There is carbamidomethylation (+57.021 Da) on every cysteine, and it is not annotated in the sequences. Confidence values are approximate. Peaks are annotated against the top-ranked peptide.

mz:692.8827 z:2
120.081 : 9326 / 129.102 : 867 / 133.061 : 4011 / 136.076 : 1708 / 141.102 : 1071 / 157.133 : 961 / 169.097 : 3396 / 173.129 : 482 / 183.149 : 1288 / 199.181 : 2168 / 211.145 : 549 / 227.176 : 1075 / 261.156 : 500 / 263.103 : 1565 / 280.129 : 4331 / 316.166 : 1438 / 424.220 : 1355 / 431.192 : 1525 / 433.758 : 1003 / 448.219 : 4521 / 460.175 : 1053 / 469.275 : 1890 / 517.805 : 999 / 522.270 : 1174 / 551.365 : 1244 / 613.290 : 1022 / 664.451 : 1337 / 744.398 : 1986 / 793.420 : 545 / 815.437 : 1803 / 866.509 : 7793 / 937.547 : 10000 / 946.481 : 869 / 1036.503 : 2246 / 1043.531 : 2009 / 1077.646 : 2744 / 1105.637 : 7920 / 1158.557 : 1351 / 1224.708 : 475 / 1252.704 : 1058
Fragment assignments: y1 at 133.061, y2 at 280.129, y4 at 448.219, b5 at 551.365, b6 at 664.451, b8 at 866.509, b8++ at 433.758, b9 at 937.547, b9++ at 469.275, b10++ at 517.805, b11 at 1105.637, b12 at 1252.704, y2-NH3 at 263.103, y4-NH3 at 431.192, a11 at 1077.646, a12 at 1224.708, int(PA-CO) at 141.102, int(PA) at 169.097, int(LI-CO) at 199.181, int(LI) at 227.176, int(PAF) at 316.166, Imm-F at 120.081
Call: RPALILSDAPAFN
Chance of being right: 99%
Alternatives: none found
Modifications: none
Formula: C63H101N17O18
Calculated monoisotopic mass: 1383.7510 Da
Explained intensity: 77%
Backbone bonds with an ion: 7 of 12
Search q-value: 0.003
Species: Synechocystis sp.
Stretches of unproven order: R1-I5, S7-D8

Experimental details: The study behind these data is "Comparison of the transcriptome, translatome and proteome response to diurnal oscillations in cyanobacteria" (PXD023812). The sample analysed here came from Synechocystis sp. PCC 6803 substr. GT-I. The sample: strain: PCC 6803 substrain GT-I; material: cells; medium: BG-11; setting: turbidostat photobioreactor, artificial day-night light regime, 7% CO2. The sample was digested using trypsin. Run on Q Exactive HF, fragmented with HCD.